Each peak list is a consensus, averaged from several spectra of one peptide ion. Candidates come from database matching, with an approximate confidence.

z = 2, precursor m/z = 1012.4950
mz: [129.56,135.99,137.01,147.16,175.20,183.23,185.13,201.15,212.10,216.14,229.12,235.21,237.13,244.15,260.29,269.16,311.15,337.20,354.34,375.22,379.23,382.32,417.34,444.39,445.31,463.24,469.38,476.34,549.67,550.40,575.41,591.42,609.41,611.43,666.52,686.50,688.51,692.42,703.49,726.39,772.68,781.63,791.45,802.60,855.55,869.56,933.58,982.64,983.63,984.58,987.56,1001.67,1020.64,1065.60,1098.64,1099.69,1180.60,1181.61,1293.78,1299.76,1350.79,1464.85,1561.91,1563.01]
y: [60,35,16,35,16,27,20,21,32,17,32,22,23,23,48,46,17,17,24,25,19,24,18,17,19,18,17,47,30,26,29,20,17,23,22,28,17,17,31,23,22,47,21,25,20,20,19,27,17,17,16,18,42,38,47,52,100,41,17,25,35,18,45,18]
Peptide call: LDFSPNGIC(+57.02)SMVQVTDLK, probability 0.99
Elemental formula: C87H142N22O29S2; Calculated mass: 2022.9754 Da; Explained intensity: 43%; Residues the ladder does not order: L1-D2, F3-S4
Fragment assignments:
* 1180.60 = y10
* 260.29 = y2
* 476.34 = y4
* 781.63 = y14^2+
* 1561.91 = y14
* 1020.64 = y9
* 1181.61 = y10 M+1
* 1350.79 = y12
* 147.16 = y1
* 229.12 = b2
* 703.49 = y6
* 575.41 = y5
* 686.50 = y6-NH3
* 802.60 = y7
* 375.22 = y3
* 201.15 = a2
* 445.31 = b4-H2O
* 933.58 = y8
* 1563.01 = y14 M+1
* 1464.85 = y13
* 463.24 = b4
* 1293.78 = y11
* 987.56 = b9-NH3

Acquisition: Material from Zea mays was analysed. Spectra were acquired by HCD fragmentation. Fragments were measured at unit resolution, so match them within 0.5 m/z.